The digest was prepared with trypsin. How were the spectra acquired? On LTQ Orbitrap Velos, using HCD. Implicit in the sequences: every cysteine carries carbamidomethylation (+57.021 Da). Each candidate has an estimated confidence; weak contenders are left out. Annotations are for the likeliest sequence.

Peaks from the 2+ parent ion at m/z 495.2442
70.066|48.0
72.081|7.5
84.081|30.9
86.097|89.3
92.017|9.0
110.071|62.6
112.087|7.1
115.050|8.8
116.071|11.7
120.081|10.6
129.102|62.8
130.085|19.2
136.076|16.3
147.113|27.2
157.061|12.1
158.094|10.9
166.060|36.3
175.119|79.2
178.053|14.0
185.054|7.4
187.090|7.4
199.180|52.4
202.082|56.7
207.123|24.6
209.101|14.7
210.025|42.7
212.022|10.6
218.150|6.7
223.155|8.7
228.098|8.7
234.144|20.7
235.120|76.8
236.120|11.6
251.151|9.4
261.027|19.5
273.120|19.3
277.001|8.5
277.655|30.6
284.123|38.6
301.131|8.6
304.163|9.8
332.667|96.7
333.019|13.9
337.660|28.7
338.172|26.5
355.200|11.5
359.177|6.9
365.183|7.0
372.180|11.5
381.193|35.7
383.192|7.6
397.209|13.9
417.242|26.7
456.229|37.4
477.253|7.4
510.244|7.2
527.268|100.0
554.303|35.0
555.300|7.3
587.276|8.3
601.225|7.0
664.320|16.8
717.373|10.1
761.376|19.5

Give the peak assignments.
- L/I immonium, 86.097
- H immonium, 110.071
- R-NH3 immonium, 112.087
- Y immonium, 136.076
- y1-NH3, 158.094
- y1, 175.119
- b2-NH3, 185.054
- b2, 202.082
- b3, 273.120
- y4++, 277.655
- y2, 304.163
- y3, 417.242
- y4, 554.303
- y5, 717.373

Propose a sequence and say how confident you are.
SNAYHIER (99%)

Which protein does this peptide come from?
Beta-crystallin A1 (Cryba1, P02525), residues 85 to 92.